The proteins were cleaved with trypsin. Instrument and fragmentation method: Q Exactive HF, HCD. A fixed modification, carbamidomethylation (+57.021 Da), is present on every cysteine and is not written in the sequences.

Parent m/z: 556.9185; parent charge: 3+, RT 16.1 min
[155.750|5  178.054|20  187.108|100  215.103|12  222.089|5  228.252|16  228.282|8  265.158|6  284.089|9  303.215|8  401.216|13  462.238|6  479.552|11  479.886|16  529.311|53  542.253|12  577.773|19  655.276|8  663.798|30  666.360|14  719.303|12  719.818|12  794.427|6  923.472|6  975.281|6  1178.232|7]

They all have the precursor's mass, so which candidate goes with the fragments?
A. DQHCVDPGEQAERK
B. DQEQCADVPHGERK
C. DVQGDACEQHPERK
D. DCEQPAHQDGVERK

C = DVQGDACEQHPERK.

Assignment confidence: 0.99
Annotated peaks:
303.215	y2
529.311	y4
265.158	y4++
666.360	y5
794.427	y6
923.472	y7
462.238	y7++
542.253	y8++
577.773	y9++
663.798	y11++
215.103	b2
655.276	y11-NH3++
719.303	y12-NH3++
187.108	a2